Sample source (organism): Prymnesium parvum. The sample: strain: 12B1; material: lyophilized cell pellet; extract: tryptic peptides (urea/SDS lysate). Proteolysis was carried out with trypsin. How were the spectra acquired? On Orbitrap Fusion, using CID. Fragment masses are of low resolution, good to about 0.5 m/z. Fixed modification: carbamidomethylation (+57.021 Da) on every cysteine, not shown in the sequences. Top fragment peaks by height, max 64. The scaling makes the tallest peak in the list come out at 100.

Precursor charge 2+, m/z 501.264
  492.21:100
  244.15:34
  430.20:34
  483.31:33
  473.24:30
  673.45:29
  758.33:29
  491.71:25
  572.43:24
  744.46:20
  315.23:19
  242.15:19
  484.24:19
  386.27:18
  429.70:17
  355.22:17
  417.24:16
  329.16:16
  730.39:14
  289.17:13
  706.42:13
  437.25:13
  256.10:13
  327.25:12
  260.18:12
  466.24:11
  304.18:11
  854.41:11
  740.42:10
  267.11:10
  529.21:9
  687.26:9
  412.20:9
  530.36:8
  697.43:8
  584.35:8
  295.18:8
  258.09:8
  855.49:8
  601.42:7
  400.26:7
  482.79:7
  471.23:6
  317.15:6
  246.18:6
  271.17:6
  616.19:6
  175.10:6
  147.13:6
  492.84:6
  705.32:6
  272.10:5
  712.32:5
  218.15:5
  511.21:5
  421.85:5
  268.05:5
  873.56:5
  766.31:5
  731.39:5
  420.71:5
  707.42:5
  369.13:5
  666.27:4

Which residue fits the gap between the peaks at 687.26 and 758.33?
The gap equals 71.07 and corresponds to alanine (A), which has a residue mass of 71.04.

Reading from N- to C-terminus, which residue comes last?
Lysine, K.

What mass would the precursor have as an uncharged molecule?
Computed: 1000.513 Da. Method: (m/z − 1.00728) × 2.

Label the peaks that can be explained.
147.13 y1
244.15 y2
258.09 b3
315.23 y3
329.16 b4
369.13 y4-NH3
386.27 y4
412.20 b5-H2O
430.20 b5
437.25 y9++
473.24 y5
492.21 parent-H2O++
511.21 b6-H2O
529.21 b6
572.43 y6
616.19 b7
673.45 y7
687.26 b8
730.39 a9
740.42 b9-H2O
744.46 y8
758.33 b9
873.56 y9

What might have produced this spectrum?
GAEATVSAAPK, high, 99%

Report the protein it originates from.
Uncharacterized protein (AB1Y20_021392, A0AB34JLY6), residues 618 to 628.